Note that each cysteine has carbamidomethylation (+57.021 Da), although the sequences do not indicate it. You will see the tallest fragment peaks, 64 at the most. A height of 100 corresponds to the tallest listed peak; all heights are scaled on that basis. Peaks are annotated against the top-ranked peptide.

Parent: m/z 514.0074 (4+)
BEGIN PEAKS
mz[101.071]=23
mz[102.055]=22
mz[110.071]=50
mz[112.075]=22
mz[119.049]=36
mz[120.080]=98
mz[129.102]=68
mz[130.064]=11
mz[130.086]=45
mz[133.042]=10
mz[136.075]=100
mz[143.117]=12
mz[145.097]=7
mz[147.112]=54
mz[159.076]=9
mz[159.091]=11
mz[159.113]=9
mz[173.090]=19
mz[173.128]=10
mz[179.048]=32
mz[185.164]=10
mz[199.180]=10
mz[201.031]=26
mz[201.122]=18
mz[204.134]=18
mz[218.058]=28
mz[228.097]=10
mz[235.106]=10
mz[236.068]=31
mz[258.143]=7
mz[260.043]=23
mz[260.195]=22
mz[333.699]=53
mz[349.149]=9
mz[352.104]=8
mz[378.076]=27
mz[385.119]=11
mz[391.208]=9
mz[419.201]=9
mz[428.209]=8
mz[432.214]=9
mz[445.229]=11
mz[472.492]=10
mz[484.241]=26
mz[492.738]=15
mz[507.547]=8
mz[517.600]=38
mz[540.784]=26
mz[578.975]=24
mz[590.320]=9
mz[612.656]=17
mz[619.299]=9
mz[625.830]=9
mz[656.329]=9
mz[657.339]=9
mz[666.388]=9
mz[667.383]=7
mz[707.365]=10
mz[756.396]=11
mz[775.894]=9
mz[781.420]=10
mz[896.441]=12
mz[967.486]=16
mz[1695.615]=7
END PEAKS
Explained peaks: y1 (147.11); y5 (666.39); y5(2+) (333.70); y6 (781.42); y6(2+) (391.21); y7 (896.44); y8 (967.49); y8(2+) (484.24); y9(2+) (540.78); y10(2+) (590.32); y11(2+) (625.83); y12(2+) (707.37); y13(2+) (775.89); y13(3+) (517.60); y15(3+) (578.98); y16(3+) (612.66); b2 (218.06); y1-H2O (129.10); y1-NH3 (130.09); int TA-CO (145.10); int TA (173.09); int TV-CO (173.13); int TV (201.12); int YA (235.11); imm(H) (110.07); imm(C(cam)) (133.04); imm(Y) (136.08)
Candidate: GCTALHYAVLADDYRTVK - near certain
PTMs: only the fixed ones; Elemental formula: C90H141N25O28S; Theoretical neutral mass: 2052.0099 Da; Share of listed intensity explained: 53%; Species: Homo sapiens; Order taken from the database: G1-C2, A4-L5, Y14-V17

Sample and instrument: Source species: Homo sapiens. Sample details: material: colorectal tissue, microdissected cells (FFPE); clinical group: normal mucosa. The proteins had been digested by trypsin. The fragmentation method was HCD.